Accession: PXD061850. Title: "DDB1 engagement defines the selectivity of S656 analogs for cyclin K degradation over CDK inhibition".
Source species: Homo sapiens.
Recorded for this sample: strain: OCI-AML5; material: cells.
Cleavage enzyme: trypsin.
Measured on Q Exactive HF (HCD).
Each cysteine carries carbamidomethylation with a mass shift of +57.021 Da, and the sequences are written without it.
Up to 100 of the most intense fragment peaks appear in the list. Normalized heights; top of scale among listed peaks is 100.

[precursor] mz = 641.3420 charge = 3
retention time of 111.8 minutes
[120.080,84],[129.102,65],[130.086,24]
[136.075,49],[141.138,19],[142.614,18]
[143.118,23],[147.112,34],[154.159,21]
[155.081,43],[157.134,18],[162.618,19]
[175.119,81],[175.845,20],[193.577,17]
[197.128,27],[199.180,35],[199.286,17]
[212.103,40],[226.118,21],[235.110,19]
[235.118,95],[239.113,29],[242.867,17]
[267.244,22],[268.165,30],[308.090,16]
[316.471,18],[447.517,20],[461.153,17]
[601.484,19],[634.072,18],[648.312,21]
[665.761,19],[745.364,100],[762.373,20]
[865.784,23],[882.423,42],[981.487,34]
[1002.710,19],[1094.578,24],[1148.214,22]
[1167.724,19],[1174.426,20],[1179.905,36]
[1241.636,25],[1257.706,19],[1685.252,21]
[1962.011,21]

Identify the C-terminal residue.
Arginine, i.e. R.

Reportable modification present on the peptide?
No, nothing to report.

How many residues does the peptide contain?
16 residues.

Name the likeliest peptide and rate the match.
HPGIYLFLVHPNEMVR
Confidence: 99%
Next best: none close

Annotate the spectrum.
{"y6": 745.364, "b2": 235.118, "imm. F": 120.080, "y1": 175.119, "imm. Y": 136.075, "y7": 882.423, "y8": 981.487, "PGI internal": 268.165, "y10": 1241.636, "y9": 1094.578, "y5": 648.312}

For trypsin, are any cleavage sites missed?
It has none.